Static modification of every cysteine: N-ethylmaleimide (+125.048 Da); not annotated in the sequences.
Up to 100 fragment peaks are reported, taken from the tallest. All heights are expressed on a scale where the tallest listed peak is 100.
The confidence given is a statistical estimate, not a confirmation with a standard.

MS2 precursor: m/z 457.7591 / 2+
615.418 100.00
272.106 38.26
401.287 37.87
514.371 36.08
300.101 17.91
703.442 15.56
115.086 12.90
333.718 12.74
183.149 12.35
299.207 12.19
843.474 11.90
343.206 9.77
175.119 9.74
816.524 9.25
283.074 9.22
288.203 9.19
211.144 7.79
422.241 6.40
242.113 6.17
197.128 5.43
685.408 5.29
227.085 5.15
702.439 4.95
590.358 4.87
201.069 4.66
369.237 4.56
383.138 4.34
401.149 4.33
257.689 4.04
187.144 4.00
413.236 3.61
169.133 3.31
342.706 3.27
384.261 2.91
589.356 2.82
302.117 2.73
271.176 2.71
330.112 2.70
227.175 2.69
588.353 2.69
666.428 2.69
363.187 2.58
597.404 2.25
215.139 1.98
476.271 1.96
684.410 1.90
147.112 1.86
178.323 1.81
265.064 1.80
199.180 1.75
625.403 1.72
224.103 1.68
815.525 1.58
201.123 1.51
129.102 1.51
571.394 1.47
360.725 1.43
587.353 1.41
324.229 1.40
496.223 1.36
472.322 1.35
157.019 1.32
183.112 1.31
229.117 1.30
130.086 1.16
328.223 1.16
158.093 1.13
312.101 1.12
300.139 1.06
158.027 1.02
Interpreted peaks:
y1 +R 175.119
y2 +L 288.203
y3 +L 401.287
y4 +I 514.371
y4^2+ 257.689
y5 +T 615.418
y6 +C 843.474
y6^2+ 422.241
b2 +AC 300.101
b3 +T 401.149
y1-17 158.093
y2-17 271.176
y3-17 384.261
y5-18 597.404
y5-18^2+ 299.207
y6-18^2+ 413.236
b3-18 383.138
b4-18 496.223
a2 272.106
int(TI-28) 187.144
int(TI-18) 197.128
int(IL-28) 199.180
int(TI) 215.139
int(IL) 227.175
int(CT-28) 302.117
int(CT-18) 312.101
int(TIL) 328.223
int(CT) 330.112
Potential peptides:
* ACTILLR [0.99]
Modifications: only the fixed ones
Precursor error: -2.0 ppm
Explained intensity: 65%
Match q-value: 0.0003
Observed mass: 913.504 Da
Order not fixed by the main ion series: none

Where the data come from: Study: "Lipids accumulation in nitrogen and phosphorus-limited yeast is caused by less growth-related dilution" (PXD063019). Species listed for the study: Yarrowia lipolytica and Rhodotorula toruloides. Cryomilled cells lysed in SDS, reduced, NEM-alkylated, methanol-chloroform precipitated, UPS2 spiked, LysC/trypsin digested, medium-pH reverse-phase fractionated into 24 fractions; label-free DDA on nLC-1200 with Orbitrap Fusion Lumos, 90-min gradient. The sample: strain: IFO0880; material: cells; method: label-free data-dependent acquisition, Orbitrap Fusion Lumos. The peptides result from digestion with trypsin. Fragmentation was carried out by HCD.